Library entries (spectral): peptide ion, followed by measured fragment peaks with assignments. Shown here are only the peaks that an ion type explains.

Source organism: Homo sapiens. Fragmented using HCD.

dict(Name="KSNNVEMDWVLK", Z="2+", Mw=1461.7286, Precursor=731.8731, mzs=np.array([101.108, 102.055, 129.102, 130.087, 147.113, 159.092, 198.124, 201.123, 216.134, 229.119, 242.186, 260.197, 359.266, 415.191, 427.194, 515.298, 526.265, 543.289, 545.348, 660.374, 672.331, 722.874, 723.366, 791.414, 803.368, 901.362, 918.395, 920.455, 1019.521, 1087.460, 1104.477, 1133.561, 1175.549, 1203.545, 1247.613, 1316.630, 1334.645]), intensities=np.array([5, 8, 100, 29, 52, 38, 5, 7, 9, 7, 10, 56, 11, 7, 13, 7, 9, 11, 24, 8, 10, 9, 21, 15, 8, 6, 43, 40, 16, 6, 40, 9, 6, 32, 14, 10, 31]), assignment=["a1", "imm E", "y1-H2O", "y1-NH3", "y1", "imm W", "b2-H2O", "internal VE-CO", "b2", "internal VE", "y2-H2O", "y2", "y3", "internal SNNV", "b4-NH3", "a5", "b5-NH3", "b5", "y4", "y5", "b6", "precursor-H2O(2+)", "precursor-NH3(2+)", "y6", "b7", "b8-NH3", "b8", "y7", "y8", "b9-NH3", "b9", "y9", "a10", "b10", "y10", "b11", "y11"])
Est. probability: 0.99